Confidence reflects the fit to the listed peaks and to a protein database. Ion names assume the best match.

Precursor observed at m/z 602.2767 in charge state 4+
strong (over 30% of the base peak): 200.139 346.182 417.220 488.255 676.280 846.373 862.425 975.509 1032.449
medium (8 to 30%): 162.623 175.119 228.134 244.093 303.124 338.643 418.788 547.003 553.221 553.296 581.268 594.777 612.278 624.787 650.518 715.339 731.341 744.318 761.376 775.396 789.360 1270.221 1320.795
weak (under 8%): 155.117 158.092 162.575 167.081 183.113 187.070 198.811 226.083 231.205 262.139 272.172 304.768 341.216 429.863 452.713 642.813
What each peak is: 175.119 [y1+], 346.182 [y3+], 417.220 [y4+], 488.255 [y5+], 731.341 [y8+], 846.373 [y9+], 303.124 [b5++], 676.280 [b6+], 338.643 [b6++], 789.360 [b7+], 1032.449 [b9+], 594.777 [b11++], 158.092 [y1-NH3+], 187.070 [GE internal], 200.139 [IN-CO internal], 228.134 [IN internal], 244.093 [DQ internal]
Sequence: HHSDQAINEVGLMQDGGEAAGNR (99%)
Molecular formula: C96H152N34O37S; Theoretical neutral mass: 2405.0778 Da; Bond coverage: 11 of 22; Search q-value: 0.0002; Source protein: Regulating synaptic membrane exocytosis protein 1 isoform X6 (rims1b, A0A6P6JK99); Location: 347-369; Measured neutral mass: 2405.078 Da; Order taken from the database: H1-Q5, N8-E9, V10-G11, L12-Q14, G16-E18, G21-N22

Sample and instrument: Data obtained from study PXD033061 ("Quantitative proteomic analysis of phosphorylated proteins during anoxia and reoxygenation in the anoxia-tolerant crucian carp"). Sample organism: Carassius carassius. Sample conditions: material: brain; extract: phosphopeptides (TiO2 enrichment). Cleaved with trypsin. The spectra were recorded on Q Exactive.